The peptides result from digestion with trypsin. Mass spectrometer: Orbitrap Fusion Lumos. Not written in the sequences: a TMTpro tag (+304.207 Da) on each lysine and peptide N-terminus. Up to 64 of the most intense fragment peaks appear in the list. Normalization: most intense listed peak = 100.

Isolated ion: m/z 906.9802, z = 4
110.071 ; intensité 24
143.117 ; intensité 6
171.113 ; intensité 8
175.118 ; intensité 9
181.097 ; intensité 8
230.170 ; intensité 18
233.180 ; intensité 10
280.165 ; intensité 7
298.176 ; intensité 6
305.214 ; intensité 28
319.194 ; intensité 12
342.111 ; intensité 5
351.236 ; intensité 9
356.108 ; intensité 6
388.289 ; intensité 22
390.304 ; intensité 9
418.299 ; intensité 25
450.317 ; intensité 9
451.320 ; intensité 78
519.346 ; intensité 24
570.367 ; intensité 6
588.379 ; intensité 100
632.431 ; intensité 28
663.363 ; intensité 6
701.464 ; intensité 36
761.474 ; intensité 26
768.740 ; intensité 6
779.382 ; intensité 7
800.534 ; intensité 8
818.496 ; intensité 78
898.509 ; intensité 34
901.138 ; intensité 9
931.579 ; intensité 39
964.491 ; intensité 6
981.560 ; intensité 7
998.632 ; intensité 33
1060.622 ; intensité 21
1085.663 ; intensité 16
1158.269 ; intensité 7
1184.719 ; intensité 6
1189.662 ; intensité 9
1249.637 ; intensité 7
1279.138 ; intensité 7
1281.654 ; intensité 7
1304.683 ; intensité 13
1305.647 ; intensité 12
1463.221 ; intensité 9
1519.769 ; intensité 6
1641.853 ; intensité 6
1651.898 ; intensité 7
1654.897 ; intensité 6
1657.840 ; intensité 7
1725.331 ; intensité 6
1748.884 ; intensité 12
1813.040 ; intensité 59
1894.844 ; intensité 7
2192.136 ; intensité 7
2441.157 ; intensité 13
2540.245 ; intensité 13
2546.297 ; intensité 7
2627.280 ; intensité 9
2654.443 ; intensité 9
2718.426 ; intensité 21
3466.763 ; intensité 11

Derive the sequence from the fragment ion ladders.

The precursor m/z of 906.9802 at charge 4+ translates to a neutral mass of 3623.892 Da.

y series (read from the C-terminus; start 19.018, water plus a proton):
y1 451.320: +432.302 = K(+304.21)
y2 588.379: +137.059 = H
y3 701.464: +113.085 = L/I
y4 800.534: +99.070 = V
y6 998.632: +198.098 = a gap, perhaps P + T
y7 1085.663: +87.031 = S
What remains between the final y ion and the whole peptide (MH+)? 2539.24 = a gap that this step does not resolve

Series: b; read from: N-terminus; start: a proton (1.007):
b1 418.299: +417.292 = L/I with the terminal +304.21
b2 519.346: +101.047 = T
b3 632.431: +113.085 = L/I
b4 761.474: +129.043 = E
b5 818.496: +57.022 = G
b6 931.579: +113.083 = L/I
b7 1060.622: +129.043 = E
b8 1189.662: +129.040 = E
b9 1304.683: +115.021 = D
b? 2441.157: +1136.474 = a gap that this step does not resolve
b? 2540.245: +99.088 = V
b? 2627.280: +87.035 = S

From these steps alone: LTLEGLEED[1136.474 Da]VS[198.098 Da]VLHK. Mass does not tell L from I, so L stands for either.

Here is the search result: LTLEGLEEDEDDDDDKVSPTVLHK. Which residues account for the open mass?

1136.474 = EDDDDDK(tmtpro) (calculated 1136.479)
198.098 = PT (calculated 198.100)
Peptide mass: 3623.888 Da (calculated).

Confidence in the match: 0.99
Assigned peaks: 451.320 [y1 +K] | 588.379 [y2 +H] | 701.464 [y3 +L] | 351.236 [y3 2+] | 800.534 [y4 +V] | 998.632 [y6 +PT] | 1085.663 [y7 +S] | 981.560 [y12 2+] | 418.299 [b1 +L] | 519.346 [b2 +T] | 632.431 [b3 +L] | 761.474 [b4 +E] | 818.496 [b5 +G] | 931.579 [b6 +L] | 1060.622 [b7 +E] | 1189.662 [b8 +E] | 1304.683 [b9 +D] | 2441.157 [b16] | 2540.245 [b17 +V] | 2627.280 [b18 +S] | 570.367 [y2-H2O] | 390.304 [a1] | 143.117 [internal GL-CO] | 171.113 [internal GL] | 280.165 [internal PTV-H2O] | 298.176 [internal PTV] | 663.363 [internal DDK] | 110.071 [imm(H)] | 305.214 [cleaved tag]